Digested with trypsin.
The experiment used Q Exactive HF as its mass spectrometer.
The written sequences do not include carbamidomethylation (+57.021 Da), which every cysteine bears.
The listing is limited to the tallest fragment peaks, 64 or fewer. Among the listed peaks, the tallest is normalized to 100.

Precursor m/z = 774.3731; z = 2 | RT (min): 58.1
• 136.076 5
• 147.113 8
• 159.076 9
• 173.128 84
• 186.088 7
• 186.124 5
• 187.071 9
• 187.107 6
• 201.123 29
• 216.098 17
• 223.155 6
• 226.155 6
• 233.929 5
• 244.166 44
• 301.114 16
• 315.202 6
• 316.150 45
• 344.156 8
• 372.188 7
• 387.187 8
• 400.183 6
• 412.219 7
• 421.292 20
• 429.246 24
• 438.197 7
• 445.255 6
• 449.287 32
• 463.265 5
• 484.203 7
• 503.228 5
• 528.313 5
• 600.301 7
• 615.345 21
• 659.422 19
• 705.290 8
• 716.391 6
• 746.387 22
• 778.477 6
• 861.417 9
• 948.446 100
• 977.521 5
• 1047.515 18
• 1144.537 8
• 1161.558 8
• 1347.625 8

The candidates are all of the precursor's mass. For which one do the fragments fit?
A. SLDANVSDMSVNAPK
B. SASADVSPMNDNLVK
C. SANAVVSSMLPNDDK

Option A, SLDANVSDMSVNAPK.

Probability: 0.99
Identified fragments: 147.11: y_1 +K; 244.17: y_2 +P; 315.20: y_3 +A; 429.25: y_4 +N; 528.31: y_5 +V; 615.35: y_6 +S; 746.39: y_7 +M; 861.42: y_8 +D; 948.45: y_9 +S; 1047.52: y_10 +V; 1161.56: y_11 +N; 1347.63: y_13 +DA; 201.12: b_2 +SL; 316.15: b_3 +D; 387.19: b_4 +A; 600.30: b_6 +NV; 226.16: y_2-H2O; 412.22: y_4-NH3; 1144.54: y_11-NH3; 484.20: b_5-NH3; 173.13: a_2; 159.08: DA-CO internal; 186.09: AN internal; 187.07: DA internal; 187.11: VS internal; 301.11: DAN internal; 372.19: ANVS internal; 400.18: DANV internal